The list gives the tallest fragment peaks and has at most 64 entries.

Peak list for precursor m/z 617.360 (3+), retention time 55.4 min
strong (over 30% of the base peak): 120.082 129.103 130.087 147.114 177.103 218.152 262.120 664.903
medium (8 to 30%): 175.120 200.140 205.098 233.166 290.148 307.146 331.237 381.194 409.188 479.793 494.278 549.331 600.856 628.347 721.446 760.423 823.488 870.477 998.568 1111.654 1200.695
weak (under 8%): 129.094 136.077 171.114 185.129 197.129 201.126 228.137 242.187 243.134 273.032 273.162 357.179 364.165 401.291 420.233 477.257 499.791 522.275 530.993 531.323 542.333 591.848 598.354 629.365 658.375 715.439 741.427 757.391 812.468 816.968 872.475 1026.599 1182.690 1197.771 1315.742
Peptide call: GFGFIKLESRALAEIAK
ID confidence: 99%
PTMs: none
Elemental formula: C86H140N22O23
Theoretical neutral mass: 1849.0462 Da
Source protein: Splicing factor, proline- and glutamine-rich (SFPQ, P23246)
Position in protein: 333-349
Species: Homo sapiens
Observed mass: 1849.058 Da
Order not fixed by the main ion series: L7-E8, S9-R10, A11-L12, A13-E14
Ions assigned:
imm. F: 120.082
y1-18: 129.103
y1-17: 130.087
y1: 147.114
a2: 177.103
internal AL: 185.129
y2-18: 200.140
y2-17: 201.126
b2: 205.098
y2: 218.152
internal IK: 242.187
internal LE: 243.134
b3: 262.120
y3: 331.237
a4: 381.194
b4: 409.188
y9^2: 479.793
a5: 494.278
b5: 522.275
y5: 531.323
y15^3: 549.331
y11-18^2: 591.848
y16^3: 598.354
y11^2: 600.856
y12^2: 664.903
y7: 715.439
y13^2: 721.446
b14^2: 760.423
b15^2: 816.968
y15^2: 823.488
y11-18: 1182.690
y11: 1200.695

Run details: Species: Homo sapiens. The proteins had been digested by trypsin. Precursors were fragmented using HCD.